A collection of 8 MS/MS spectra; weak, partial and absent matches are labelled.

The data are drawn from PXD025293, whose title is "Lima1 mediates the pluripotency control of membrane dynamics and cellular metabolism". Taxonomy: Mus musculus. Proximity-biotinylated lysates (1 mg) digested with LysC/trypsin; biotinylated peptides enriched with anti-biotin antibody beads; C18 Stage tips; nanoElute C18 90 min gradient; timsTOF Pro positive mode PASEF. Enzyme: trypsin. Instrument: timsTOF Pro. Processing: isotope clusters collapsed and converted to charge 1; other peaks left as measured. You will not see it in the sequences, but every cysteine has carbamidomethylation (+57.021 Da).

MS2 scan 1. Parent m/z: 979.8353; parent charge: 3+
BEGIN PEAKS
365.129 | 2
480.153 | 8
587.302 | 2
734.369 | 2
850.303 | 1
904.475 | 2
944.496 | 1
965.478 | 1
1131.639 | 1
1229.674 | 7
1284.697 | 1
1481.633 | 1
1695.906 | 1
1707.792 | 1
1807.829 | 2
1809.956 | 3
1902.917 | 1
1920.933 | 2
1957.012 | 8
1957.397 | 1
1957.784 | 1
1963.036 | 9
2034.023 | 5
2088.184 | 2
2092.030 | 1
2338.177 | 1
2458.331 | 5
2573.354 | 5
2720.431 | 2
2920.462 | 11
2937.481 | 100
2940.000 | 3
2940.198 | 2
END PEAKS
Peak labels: 587.302 is y4, 734.369 is y5 +F, 904.475 is y7 +GL, 2088.184 is y18, 2458.331 is y22, 1229.674 is y22++, 2573.354 is y23 +D, 2720.431 is y24 +F, 365.129 is b3 +CGF, 480.153 is b4 +D, 850.303 is b8, 1807.829 is b17, 1920.933 is b18 +L, 2034.023 is b19 +L, 1902.917 is b18-H2O, 2937.481 is precursor
Candidate sequences:
1. CGFDPTGDSLHVGHLLTLLGLFHFQR (0.90)
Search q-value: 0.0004

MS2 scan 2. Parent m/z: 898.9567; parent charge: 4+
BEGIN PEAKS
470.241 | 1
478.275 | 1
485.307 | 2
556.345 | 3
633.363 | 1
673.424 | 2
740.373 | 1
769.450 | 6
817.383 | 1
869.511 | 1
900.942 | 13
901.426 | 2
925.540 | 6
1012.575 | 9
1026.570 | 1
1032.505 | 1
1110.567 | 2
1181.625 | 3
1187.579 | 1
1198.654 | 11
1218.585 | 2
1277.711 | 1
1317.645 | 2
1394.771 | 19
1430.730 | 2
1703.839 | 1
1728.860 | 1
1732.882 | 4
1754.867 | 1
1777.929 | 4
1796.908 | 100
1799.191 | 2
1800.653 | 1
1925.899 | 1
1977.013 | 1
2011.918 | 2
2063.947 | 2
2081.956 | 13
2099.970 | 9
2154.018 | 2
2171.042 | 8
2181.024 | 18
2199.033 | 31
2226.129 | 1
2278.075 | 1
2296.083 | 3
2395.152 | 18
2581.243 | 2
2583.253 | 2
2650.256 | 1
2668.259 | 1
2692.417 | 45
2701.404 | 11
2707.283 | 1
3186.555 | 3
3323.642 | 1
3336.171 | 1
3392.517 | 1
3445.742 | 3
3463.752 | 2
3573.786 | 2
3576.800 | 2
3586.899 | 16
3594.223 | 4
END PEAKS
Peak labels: 485.307 is y5, 556.345 is y6 +A, 769.450 is y8 +NV, 925.540 is y10 +GV, 1012.575 is y11 +S, 1198.654 is y12 +W, 1394.771 is y14 +PV, 1977.013 is y20, 3186.555 is y31, 3323.642 is y32 +H, 478.275 is b5, 1032.505 is b10, 1218.585 is b11 +W, 1317.645 is b12 +V, 1430.730 is b13 +L, 1925.899 is b18, 2099.970 is b20 +SS, 2199.033 is b21 +V, 2296.083 is b22 +P, 2395.152 is b23 +V, 2581.243 is b24 +W, 2668.259 is b25 +S, 1181.625 is y12-NH3, 2081.956 is b20-H2O, 2181.024 is b21-H2O, 2278.075 is b22-H2O, 2650.256 is b25-H2O, 2707.283 is b26-H2O, 2171.042 is a21, 1796.908 is precursor++, 470.241 is int(PVWS)
Candidate sequences:
1. LGVHALSCHGWVLGEHGDSSVPVWSGVNVAGVS(-h2o)LK (0.80)
2. something else (0.20)

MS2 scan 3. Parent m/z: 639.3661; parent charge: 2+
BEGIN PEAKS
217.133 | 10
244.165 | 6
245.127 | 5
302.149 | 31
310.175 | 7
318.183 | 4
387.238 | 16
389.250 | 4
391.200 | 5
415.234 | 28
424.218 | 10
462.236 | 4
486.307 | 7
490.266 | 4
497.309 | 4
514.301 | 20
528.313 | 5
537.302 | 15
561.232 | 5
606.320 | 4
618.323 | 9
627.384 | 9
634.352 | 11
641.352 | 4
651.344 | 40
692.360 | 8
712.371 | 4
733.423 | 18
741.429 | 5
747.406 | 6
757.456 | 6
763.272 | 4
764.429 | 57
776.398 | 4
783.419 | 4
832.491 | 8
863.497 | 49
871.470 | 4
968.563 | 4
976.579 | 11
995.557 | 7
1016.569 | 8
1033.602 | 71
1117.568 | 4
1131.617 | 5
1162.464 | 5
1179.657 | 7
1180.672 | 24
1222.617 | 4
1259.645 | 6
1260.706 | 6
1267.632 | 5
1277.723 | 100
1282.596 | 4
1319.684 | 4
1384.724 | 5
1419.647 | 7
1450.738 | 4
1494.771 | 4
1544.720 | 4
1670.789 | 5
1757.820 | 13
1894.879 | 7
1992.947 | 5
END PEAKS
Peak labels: 310.175 is y2 +YK, 424.218 is y3 +N, 537.302 is y4 +L, 651.344 is y5 +N, 764.429 is y6 +I, 863.497 is y7 +V, 976.579 is y8 +L, 1033.602 is y9 +G, 1180.672 is y10 +F, 245.127 is b2 +PF, 302.149 is b3 +G, 415.234 is b4 +L, 514.301 is b5 +V, 627.384 is b6 +I, 741.429 is b7 +N, 968.563 is b9 +LN, 1131.617 is b10 +Y, 747.406 is y6-NH3, 1016.569 is y9-NH3, 217.133 is a2, 387.238 is a4, 486.307 is a5, 1277.723 is precursor, 318.183 is int(FGL), 391.200 is int(LNY)
Candidate sequences:
1. PFGLVINLNYK (0.99)
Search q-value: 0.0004

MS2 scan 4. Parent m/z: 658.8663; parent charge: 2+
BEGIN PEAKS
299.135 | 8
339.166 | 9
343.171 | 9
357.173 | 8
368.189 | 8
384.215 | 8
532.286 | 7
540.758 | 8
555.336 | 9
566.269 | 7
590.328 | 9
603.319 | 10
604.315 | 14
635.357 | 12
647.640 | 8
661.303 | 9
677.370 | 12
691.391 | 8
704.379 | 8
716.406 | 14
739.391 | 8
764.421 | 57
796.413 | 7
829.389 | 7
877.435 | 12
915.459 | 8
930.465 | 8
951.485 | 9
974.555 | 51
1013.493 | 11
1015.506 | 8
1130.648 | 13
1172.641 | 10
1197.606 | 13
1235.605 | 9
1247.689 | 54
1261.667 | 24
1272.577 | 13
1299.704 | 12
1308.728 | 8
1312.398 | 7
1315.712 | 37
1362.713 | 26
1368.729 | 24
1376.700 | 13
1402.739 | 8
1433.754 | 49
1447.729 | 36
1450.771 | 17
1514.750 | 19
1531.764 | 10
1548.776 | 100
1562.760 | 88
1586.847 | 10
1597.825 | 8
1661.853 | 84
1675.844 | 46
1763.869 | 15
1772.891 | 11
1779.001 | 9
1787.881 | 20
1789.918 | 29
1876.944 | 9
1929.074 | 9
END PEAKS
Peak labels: 764.421 is y6, 974.555 is y8 +PI, 1130.648 is y10 +GV, 343.171 is b3 +WGV
Candidate sequences:
1. WGVPIPVFHHK (0.40)
2. something else (0.60)

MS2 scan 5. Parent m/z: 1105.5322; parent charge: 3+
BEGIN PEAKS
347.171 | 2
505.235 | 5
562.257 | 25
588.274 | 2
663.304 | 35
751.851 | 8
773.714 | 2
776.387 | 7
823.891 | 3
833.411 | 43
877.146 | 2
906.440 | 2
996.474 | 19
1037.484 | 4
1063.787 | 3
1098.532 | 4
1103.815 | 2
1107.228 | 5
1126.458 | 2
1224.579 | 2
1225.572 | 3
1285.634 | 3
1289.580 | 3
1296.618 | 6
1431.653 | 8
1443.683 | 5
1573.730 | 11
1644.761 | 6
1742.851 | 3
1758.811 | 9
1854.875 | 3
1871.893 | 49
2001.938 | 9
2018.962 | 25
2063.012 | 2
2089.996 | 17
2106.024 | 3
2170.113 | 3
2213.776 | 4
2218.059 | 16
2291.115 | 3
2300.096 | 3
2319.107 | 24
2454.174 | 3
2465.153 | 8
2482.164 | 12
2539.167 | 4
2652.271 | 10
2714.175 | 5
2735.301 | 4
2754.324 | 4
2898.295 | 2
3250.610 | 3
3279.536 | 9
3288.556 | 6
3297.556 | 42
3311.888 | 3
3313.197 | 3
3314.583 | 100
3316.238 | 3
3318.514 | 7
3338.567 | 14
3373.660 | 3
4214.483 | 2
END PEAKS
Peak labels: 505.235 is y4, 562.257 is y5 +G, 663.304 is y6 +T, 776.387 is y7 +L, 833.411 is y8 +G, 996.474 is y9 +Y, 1225.572 is y11 +QT, 1296.618 is y12 +A, 1443.683 is y13 +F, 1431.653 is b12, 751.851 is b13++ +A, 1573.730 is b14 +A, 1644.761 is b15 +A, 1758.811 is b16 +N, 1871.893 is b17 +L, 2018.962 is b18 +F, 2089.996 is b19 +A, 2218.059 is b20 +Q, 2319.107 is b21 +T, 2482.164 is b22 +Y, 2539.167 is b23 +G, 2652.271 is b24 +L, 2754.324 is y25-NH3, 1854.875 is b17-NH3, 2001.938 is b18-NH3, 2465.153 is b22-NH3, 2735.301 is b25-H2O, 2291.115 is a21, 2454.174 is a22, 3314.583 is precursor, 347.171 is int(FAQ)
Candidate sequences:
1. DVNNTLHLDYVM(ox)AAANLFAQTYGLTGSQDR (0.98)
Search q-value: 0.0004

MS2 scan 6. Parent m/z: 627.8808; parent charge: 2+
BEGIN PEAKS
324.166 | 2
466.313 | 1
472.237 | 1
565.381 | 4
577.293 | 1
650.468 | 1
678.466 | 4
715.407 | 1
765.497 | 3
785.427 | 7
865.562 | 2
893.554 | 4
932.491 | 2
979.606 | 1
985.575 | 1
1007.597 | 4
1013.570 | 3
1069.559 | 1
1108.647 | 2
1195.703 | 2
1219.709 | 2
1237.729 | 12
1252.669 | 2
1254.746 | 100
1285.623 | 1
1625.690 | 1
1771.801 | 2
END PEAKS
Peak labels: 577.293 is y5, 466.313 is b4, 565.381 is b5 +V, 678.466 is b6 +L, 765.497 is b7 +S, 893.554 is b8 +Q, 1007.597 is b9 +N, 1108.647 is b10 +T, 650.468 is a6, 865.562 is a8, 979.606 is a9, 1254.746 is precursor
Candidate sequences:
1. RPVLVLSQNTK (0.90)
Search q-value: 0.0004

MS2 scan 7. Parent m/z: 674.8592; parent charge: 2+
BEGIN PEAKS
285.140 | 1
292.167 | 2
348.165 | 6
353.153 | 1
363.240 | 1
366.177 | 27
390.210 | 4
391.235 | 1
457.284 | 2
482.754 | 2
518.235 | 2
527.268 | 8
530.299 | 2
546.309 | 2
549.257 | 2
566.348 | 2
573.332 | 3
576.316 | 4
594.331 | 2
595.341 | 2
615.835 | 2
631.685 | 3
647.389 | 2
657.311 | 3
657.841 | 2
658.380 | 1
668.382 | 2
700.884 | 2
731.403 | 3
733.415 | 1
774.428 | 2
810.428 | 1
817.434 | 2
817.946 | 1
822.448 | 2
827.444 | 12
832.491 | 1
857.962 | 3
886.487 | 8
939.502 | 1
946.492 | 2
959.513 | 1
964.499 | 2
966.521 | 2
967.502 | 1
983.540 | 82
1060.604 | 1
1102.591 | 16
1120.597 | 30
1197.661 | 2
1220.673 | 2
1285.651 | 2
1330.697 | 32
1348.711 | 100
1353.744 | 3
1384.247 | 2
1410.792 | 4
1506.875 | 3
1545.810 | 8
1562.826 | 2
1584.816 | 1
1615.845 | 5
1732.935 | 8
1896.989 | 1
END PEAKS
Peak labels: 390.210 is y3 +TNR, 527.268 is y4 +H, 886.487 is y7 +LVF, 983.540 is y8 +P, 1120.597 is y9 +H, 366.177 is b3 +EVH, 576.316 is b5 +PL, 822.448 is b7 +VF, 959.513 is b8 +H, 657.311 is y5-NH3, 966.521 is y8-NH3, 1102.591 is y9-H2O, 348.165 is b3-H2O, 1348.711 is precursor, 457.284 is int(PLVF)
Candidate sequences:
1. EVHPLVFHTNR (0.99)
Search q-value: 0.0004

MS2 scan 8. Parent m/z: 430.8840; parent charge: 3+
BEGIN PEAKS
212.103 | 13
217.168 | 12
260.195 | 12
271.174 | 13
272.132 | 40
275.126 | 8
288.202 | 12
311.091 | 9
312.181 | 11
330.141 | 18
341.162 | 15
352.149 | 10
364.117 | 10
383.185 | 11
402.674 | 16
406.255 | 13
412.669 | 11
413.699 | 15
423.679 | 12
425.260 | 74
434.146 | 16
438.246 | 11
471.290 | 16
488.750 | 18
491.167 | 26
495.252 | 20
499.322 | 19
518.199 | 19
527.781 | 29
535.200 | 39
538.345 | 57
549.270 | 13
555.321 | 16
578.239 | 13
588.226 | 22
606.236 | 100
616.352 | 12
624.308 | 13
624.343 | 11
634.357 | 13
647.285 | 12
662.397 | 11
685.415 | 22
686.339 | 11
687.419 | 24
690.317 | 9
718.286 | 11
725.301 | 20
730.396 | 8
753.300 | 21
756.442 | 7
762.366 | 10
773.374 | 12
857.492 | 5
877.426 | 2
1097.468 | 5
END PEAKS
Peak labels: 288.202 is y2 +LR, 425.260 is y3 +H, 538.345 is y4 +L, 685.415 is y5 +F, 756.442 is y6 +A, 535.200 is b4, 606.236 is b5 +A, 753.300 is b6 +F, 271.174 is y2-NH3, 434.146 is b3-H2O, 588.226 is b5-H2O, 578.239 is a5, 725.301 is a6
Candidate sequences:
1. QCYT(-h2o)AFLHLR (0.75)
2. something else (0.25)